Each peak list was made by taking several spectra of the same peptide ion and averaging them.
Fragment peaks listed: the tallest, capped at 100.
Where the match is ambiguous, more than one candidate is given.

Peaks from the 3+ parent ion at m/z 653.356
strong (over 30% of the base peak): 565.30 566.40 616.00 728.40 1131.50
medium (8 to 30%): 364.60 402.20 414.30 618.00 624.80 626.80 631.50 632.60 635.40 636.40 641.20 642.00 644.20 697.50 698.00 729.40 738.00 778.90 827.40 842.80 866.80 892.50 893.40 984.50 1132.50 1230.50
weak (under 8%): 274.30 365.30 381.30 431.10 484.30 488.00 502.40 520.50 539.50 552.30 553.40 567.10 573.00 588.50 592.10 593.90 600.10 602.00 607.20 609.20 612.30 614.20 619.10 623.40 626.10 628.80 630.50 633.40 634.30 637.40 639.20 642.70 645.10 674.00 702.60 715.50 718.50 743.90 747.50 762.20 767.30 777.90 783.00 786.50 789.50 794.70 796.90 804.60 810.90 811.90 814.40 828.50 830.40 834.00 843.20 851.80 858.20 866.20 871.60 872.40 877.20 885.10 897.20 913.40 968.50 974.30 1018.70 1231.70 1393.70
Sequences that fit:
- ILGSIQGPFAFVYYQVR (0.99)
Modifications: none
Monoisotopic mass: 1957.0462 Da
Explained intensity: 50%
Explained peaks:
- y(3), 402.20
- y(4), 565.30
- y(5), 728.40
- y(5)++, 364.60
- y(6), 827.40
- y(6)++, 414.30
- y(11)++, 674.00
- y(12)++, 738.00
- y(15)++, 866.80
- b(5), 484.30
- b(6), 612.30
- b(9), 913.40
- b(10), 984.50
- b(11), 1131.50
- b(12), 1230.50
- b(12)++, 616.00
- b(13), 1393.70
- b(13)++, 697.50
- b(14)++, 778.90
- b(15)++, 842.80
- b(16)++, 892.50
- y(5) 13C, 729.40
- y(6) 13C, 828.50
- b(11) 13C, 1132.50
- b(12) 13C, 1231.70

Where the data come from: This one is from Schizosaccharomyces pombe. Which fragmentation method? CID. The fragment scans are low resolution (about ±0.5 m/z).